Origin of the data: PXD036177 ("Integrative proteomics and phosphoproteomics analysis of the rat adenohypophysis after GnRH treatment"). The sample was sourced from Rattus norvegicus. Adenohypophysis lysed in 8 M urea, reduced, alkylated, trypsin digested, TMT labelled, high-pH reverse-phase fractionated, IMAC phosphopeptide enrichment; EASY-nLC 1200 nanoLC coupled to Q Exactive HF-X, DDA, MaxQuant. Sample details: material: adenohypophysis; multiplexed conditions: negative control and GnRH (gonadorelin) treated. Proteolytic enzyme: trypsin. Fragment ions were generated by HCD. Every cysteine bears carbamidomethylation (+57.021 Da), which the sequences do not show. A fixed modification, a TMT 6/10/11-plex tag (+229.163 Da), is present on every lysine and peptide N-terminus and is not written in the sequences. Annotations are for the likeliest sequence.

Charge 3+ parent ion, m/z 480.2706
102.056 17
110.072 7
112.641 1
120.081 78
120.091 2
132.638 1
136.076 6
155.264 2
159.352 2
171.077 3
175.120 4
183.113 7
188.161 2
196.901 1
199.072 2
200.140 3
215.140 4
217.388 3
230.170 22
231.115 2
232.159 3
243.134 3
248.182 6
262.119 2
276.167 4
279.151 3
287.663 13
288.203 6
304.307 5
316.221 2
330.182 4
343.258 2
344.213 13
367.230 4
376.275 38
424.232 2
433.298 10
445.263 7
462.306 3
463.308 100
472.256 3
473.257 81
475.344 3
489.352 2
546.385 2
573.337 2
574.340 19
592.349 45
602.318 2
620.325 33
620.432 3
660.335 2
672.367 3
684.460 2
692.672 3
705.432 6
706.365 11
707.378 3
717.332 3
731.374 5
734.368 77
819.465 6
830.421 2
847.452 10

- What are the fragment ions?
  376.275: y1; 463.308: y2; 232.159: y2++; 592.349: y3; 705.432: y4; 344.213: b1; 473.257: b2; 620.325: b3; 734.368: b4; 847.452: b5; 574.340: y3-H2O; 602.318: b3-H2O; 830.421: b5-NH3; 316.221: a1; 445.263: a2; 215.140: internal-LE-CO; 243.134: internal-LE; 262.119: internal-FN; 102.056: imm E; 120.081: imm F; 230.170: cleaved tag

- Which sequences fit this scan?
  #1 NEFNLESK: 99%